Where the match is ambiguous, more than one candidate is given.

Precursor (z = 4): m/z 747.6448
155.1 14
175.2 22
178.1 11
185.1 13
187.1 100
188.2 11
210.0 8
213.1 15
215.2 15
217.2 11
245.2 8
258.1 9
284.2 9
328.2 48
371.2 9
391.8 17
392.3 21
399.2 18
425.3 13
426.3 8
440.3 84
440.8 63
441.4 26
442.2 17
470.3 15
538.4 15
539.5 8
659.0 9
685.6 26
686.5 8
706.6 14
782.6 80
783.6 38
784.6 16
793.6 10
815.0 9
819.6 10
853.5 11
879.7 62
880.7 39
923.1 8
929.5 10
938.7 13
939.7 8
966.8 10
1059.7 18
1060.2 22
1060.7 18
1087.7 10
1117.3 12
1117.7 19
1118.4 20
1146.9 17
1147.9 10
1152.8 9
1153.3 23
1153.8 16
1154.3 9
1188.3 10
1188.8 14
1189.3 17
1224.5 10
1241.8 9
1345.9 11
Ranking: {"TLPDDAAADC[+57.0215]LFLRPGQPGLPPFLLHR": "very high, 99%"}
Formula: C136H211N37O37S | Explained intensity: 46% | Cleavages seen: 12 of 26 | Neutral mass: 2986.550 Da
Ions assigned: 175.2 y1 +R, 425.3 y3 +LH, 538.4 y4 +L, 685.6 y5 +F, 782.6 y6 +P, 879.7 y7 +P, 440.3 y7^2+, 1146.9 y10 +PGL, 923.1 y16^2+, 1059.7 y18^2+ +C[+57.0215]L, 1117.3 y19^2+ +D, 1188.3 y21^2+ +AA, 215.2 b2 +TL, 187.1 a2, 686.5 y5 iso1, 783.6 y6 iso1, 880.7 y7 iso1, 1147.9 y10 iso1

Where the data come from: enzyme=trypsin. Fragmentation by HCD. Fragments were measured at unit resolution, so match them within 0.5 m/z.